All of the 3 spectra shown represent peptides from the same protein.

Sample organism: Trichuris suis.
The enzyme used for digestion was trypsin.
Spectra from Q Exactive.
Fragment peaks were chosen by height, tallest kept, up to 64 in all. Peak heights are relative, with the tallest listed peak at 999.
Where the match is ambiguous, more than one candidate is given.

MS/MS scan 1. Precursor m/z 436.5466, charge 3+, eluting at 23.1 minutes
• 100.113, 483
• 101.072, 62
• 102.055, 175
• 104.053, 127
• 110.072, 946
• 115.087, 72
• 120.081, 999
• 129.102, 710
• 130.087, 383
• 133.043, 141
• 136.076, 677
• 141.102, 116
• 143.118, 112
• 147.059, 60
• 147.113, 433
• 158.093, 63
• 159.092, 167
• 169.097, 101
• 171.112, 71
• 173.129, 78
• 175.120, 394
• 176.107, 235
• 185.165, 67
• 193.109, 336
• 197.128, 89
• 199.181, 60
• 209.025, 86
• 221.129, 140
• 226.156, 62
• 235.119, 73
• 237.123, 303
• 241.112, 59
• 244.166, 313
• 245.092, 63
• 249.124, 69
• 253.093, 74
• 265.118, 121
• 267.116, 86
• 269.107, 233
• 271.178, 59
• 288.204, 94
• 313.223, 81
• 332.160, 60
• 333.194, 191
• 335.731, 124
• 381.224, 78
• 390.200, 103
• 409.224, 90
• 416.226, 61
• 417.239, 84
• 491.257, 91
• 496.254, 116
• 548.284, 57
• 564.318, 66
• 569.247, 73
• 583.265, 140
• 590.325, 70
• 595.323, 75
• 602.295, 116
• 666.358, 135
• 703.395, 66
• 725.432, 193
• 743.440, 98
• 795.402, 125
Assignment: FTTYEAVDHPK
Confidence: confident, 99%
Peak annotations:
• 100.113, 483 ?
• 101.072, 62 ?
• 102.055, 175 imm(E)
• 104.053, 127 ?
• 110.072, 946 imm(H)
• 115.087, 72 ?
• 120.081, 999 imm(F)
• 129.102, 710 y1-18
• 130.087, 383 y1-17
• 133.043, 141 ?
• 136.076, 677 imm(Y)
• 141.102, 116 ?
• 143.118, 112 internal-AV-28
• 147.059, 60 ?
• 147.113, 433 y1
• 158.093, 63 ?
• 159.092, 167 ?
• 169.097, 101 ?
• 171.112, 71 internal-AV
• 173.129, 78 ?
• 175.120, 394 ?
• 176.107, 235 ?
• 185.165, 67 ?
• 193.109, 336 ?
• 197.128, 89 ?
• 199.181, 60 ?
• 209.025, 86 ?
• 221.129, 140 a2
• 226.156, 62 y2-18
• 235.119, 73 internal-HP
• 237.123, 303 internal-TY-28
• 241.112, 59 ?
• 244.166, 313 y2
• 245.092, 63 ?
• 249.124, 69 b2
• 253.093, 74 internal-DH
• 265.118, 121 internal-TY
• 267.116, 86 ?
• 269.107, 233 ?
• 271.178, 59 ?
• 288.204, 94 ?
• 313.223, 81 ?
• 332.160, 60 b3-18
• 333.194, 191 ?
• 335.731, 124 ?
• 381.224, 78 y3
• 390.200, 103 ?
• 409.224, 90 ?
• 416.226, 61 ?
• 417.239, 84 ?
• 491.257, 91 ?
• 496.254, 116 y4
• 548.284, 57 ?
• 564.318, 66 ?
• 569.247, 73 ?
• 583.265, 140 ?
• 590.325, 70 ?
• 595.323, 75 y5
• 602.295, 116 ?
• 666.358, 135 y6
• 703.395, 66 ?
• 725.432, 193 ?
• 743.440, 98 ?
• 795.402, 125 y7

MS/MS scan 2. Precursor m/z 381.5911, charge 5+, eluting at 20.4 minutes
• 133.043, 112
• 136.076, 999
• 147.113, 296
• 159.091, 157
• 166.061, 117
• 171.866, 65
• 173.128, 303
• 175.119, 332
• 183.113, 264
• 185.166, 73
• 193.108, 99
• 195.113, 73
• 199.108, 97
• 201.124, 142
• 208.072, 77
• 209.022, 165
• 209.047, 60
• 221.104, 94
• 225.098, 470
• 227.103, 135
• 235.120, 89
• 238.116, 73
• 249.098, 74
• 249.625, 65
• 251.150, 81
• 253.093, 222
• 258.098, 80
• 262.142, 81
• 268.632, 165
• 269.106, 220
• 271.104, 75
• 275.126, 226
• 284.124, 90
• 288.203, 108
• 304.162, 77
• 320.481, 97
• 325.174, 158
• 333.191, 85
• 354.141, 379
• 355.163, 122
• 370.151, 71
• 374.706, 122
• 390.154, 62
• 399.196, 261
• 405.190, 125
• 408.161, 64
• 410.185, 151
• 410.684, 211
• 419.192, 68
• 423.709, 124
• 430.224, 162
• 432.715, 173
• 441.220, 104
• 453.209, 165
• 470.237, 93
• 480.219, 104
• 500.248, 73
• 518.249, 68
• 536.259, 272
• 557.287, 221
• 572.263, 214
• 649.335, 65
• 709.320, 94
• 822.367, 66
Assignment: SHEVKPEGYEVIHHDK
Confidence: confident, 99%
Peak annotations:
• 133.043, 112 ?
• 136.076, 999 imm(Y)
• 147.113, 296 y1
• 159.091, 157 ?
• 166.061, 117 ?
• 171.866, 65 ?
• 173.128, 303 ?
• 175.119, 332 ?
• 183.113, 264 ?
• 185.166, 73 ?
• 193.108, 99 ?
• 195.113, 73 ?
• 199.108, 97 internal-PE-28
• 201.124, 142 ?
• 208.072, 77 ?
• 209.022, 165 ?
• 209.047, 60 ?
• 221.104, 94 ?
• 225.098, 470 b2
• 227.103, 135 internal-PE
• 235.120, 89 ?
• 238.116, 73 ?
• 249.098, 74 ?
• 249.625, 65 ?
• 251.150, 81 internal-IH
• 253.093, 222 internal-HD
• 258.098, 80 ?
• 262.142, 81 y2
• 268.632, 165 y4(2+)
• 269.106, 220 ?
• 271.104, 75 ?
• 275.126, 226 internal-HH
• 284.124, 90 internal-PEG
• 288.203, 108 ?
• 304.162, 77 ?
• 320.481, 97 ?
• 325.174, 158 y5(2+)
• 333.191, 85 ?
• 354.141, 379 b3
• 355.163, 122 ?
• 370.151, 71 ?
• 374.706, 122 y6(2+)
• 390.154, 62 internal-HHD
• 399.196, 261 y3
• 405.190, 125 ?
• 408.161, 64 ?
• 410.185, 151 ?
• 410.684, 211 ?
• 419.192, 68 ?
• 423.709, 124 b8-18(2+)
• 430.224, 162 y7-18(2+)
• 432.715, 173 b8(2+)
• 441.220, 104 ?
• 453.209, 165 b4
• 470.237, 93 ?
• 480.219, 104 ?
• 500.248, 73 ?
• 518.249, 68 y4-18
• 536.259, 272 y4
• 557.287, 221 ?
• 572.263, 214 ?
• 649.335, 65 y5
• 709.320, 94 ?
• 822.367, 66 ?

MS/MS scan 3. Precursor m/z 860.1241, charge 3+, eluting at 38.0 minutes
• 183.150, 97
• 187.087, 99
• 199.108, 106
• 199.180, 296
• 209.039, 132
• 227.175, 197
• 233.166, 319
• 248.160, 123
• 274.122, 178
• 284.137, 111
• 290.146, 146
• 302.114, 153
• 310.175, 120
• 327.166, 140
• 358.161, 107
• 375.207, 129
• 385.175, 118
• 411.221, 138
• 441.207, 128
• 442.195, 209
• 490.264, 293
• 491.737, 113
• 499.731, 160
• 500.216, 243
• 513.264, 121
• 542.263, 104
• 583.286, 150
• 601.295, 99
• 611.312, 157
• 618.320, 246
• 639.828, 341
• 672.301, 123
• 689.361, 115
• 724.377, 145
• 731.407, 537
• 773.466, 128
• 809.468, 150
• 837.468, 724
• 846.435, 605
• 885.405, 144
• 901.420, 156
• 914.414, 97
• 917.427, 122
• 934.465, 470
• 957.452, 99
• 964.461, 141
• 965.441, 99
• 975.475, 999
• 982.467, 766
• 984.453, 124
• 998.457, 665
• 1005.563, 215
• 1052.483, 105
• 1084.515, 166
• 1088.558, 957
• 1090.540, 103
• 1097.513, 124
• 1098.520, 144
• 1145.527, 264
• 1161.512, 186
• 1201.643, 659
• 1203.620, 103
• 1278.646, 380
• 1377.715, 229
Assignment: ILVM(+15.99)HGGLPATDGVLLEDIQSIDR
Confidence: confident, 99%
Peak annotations:
• 183.150, 97 ?
• 187.087, 99 ?
• 199.108, 106 ?
• 199.180, 296 a2
• 209.039, 132 ?
• 227.175, 197 b2
• 233.166, 319 ?
• 248.160, 123 ?
• 274.122, 178 ?
• 284.137, 111 ?
• 290.146, 146 y2
• 302.114, 153 ?
• 310.175, 120 ?
• 327.166, 140 ?
• 358.161, 107 internal-LED
• 375.207, 129 ?
• 385.175, 118 ?
• 411.221, 138 ?
• 441.207, 128 ?
• 442.195, 209 internal-PATDG
• 490.264, 293 y4
• 491.737, 113 ?
• 499.731, 160 ?
• 500.216, 243 ?
• 513.264, 121 ?
• 542.263, 104 ?
• 583.286, 150 ?
• 601.295, 99 y5-17
• 611.312, 157 b12(2+)
• 618.320, 246 y5
• 639.828, 341 b13(2+)
• 672.301, 123 ?
• 689.361, 115 b14(2+)
• 724.377, 145 b7
• 731.407, 537 y6
• 773.466, 128 b8-64
• 809.468, 150 a8
• 837.468, 724 b8
• 846.435, 605 y7
• 885.405, 144 ?
• 901.420, 156 ?
• 914.414, 97 ?
• 917.427, 122 ?
• 934.465, 470 ?
• 957.452, 99 y8-18
• 964.461, 141 ?
• 965.441, 99 ?
• 975.475, 999 y8
• 982.467, 766 ?
• 984.453, 124 ?
• 998.457, 665 ?
• 1005.563, 215 b10
• 1052.483, 105 ?
• 1084.515, 166 ?
• 1088.558, 957 y9
• 1090.540, 103 ?
• 1097.513, 124 ?
• 1098.520, 144 ?
• 1145.527, 264 ?
• 1161.512, 186 ?
• 1201.643, 659 y10
• 1203.620, 103 b12-18
• 1278.646, 380 b13
• 1377.715, 229 b14

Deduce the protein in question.
protein-serine/threonine phosphatase (M513_10499, A0A085MYE7).

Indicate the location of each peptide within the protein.
ILVMHGGLPATDGVLLEDIQSIDR (333-356), SHEVKPEGYEVIHHDK (411-426), FTTYEAVDHPK (458-468).

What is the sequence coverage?
51/484 residues (11%).